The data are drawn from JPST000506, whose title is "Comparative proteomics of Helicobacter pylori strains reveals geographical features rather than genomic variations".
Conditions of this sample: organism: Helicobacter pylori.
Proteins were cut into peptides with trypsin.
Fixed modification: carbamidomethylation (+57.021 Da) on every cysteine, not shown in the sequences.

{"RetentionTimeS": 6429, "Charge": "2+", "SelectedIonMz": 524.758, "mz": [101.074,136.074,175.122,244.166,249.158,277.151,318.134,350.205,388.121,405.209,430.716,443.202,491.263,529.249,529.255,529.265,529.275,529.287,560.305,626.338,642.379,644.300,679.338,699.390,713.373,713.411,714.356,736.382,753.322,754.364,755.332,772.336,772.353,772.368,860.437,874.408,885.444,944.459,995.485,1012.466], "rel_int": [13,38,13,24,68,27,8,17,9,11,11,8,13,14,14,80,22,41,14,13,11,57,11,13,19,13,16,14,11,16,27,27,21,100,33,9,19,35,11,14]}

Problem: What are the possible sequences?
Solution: {"YLQDPQER": 0.98}

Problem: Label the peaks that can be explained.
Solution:
ion	m/z
immonium Y	136.074
y1	175.122
a2	249.158
b2	277.151
b3	405.209
y4	529.275
y5	644.300
y6-NH3	755.332
y6	772.353
b7	874.408
y7	885.444

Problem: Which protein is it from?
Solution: Uncharacterized protein (BIZ48_00420, A0A0L0Q8F9, Helicobacter pylori), residues 50 to 57 (other genes whose proteins hold it: 27).

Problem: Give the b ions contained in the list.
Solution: b2, b3 and b7.

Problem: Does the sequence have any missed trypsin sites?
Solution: No missed cleavages.

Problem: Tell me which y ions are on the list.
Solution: y1, y4, y5, y6 and y7.